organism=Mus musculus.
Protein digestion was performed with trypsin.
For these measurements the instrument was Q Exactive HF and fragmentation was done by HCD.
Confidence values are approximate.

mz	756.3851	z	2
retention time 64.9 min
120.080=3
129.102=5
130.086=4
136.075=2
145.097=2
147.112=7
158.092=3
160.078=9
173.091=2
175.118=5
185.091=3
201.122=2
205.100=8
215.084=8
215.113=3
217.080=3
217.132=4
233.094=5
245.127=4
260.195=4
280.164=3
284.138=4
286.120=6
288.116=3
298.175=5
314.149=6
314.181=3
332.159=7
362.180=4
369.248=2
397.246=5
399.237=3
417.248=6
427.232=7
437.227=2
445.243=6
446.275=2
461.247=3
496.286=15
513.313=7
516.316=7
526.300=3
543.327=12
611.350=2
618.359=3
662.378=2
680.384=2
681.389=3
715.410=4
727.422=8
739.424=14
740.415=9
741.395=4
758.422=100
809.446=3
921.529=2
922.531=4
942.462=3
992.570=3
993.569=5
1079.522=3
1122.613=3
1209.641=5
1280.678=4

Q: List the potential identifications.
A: MTASEALQHPWLK (near certain, 99%)

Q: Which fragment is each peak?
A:
  129.102 y1-H2O
  130.086 y1-NH3
  147.112 y1
  205.100 a2
  215.084 b2-H2O
  233.094 b2
  260.195 y2
  286.120 b3-H2O
  446.275 y3
  526.300 y4-NH3
  543.327 y4
  680.384 y5
  921.529 y7
  992.570 y8

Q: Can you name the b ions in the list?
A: b2.